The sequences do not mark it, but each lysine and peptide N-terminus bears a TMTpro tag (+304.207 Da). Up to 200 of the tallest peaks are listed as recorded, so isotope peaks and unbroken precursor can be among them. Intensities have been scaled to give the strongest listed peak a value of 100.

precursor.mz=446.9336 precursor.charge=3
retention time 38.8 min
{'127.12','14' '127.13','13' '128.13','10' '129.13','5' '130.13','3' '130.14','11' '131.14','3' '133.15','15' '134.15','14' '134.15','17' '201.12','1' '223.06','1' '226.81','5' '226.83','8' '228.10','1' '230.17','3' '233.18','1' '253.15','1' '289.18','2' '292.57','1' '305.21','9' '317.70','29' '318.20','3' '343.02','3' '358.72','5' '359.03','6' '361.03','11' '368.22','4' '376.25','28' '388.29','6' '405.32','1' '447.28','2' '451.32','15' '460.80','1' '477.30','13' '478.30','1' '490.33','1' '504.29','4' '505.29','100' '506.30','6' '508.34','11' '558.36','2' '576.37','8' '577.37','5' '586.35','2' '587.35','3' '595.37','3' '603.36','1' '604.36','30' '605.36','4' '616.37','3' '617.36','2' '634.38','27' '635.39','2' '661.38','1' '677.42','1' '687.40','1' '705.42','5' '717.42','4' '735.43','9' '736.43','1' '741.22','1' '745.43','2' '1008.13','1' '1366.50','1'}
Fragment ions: 451.32 -> y1, 508.34 -> y2, 577.37 -> y3, 289.18 -> y3(2+), 634.38 -> y4, 317.70 -> y4(2+), 735.43 -> y5, 368.22 -> y5(2+), 376.25 -> b1, 505.29 -> b2, 604.36 -> b3, 705.42 -> b4, 616.37 -> y4-H2O, 617.36 -> y4-NH3, 717.42 -> y5-H2O, 586.35 -> b3-H2O, 687.40 -> b4-H2O, 477.30 -> a2, 576.37 -> a3, 677.42 -> a4, 201.12 -> int(VT), 228.10 -> int(TGS[-18.0106]), 305.21 -> tag ion, 127.12 -> reporter ion, 127.13 -> reporter ion, 128.13 -> reporter ion, 129.13 -> reporter ion, 130.13 -> reporter ion, 130.14 -> reporter ion, 131.14 -> reporter ion, 133.15 -> reporter ion, 134.15 -> reporter ion, 134.15 -> reporter ion, 318.20 -> y4(2+) 13C, 478.30 -> a2 13C, 506.30 -> b2 13C, 605.36 -> b3 13C, 635.39 -> y4 13C, 736.43 -> y5 13C
Likeliest peptide: AEVTGS[-18.0106]GK - fairly confident
Mods: dehydration on S6
Elemental formula: C46[13C]14H101N11[15N]4O18
Explained intensity: 85%
Observed mass: 1337.779 Da
Residues the ladder does not order: none

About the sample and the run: Cleavage enzyme: trypsin. The instrument used was Orbitrap Fusion Lumos.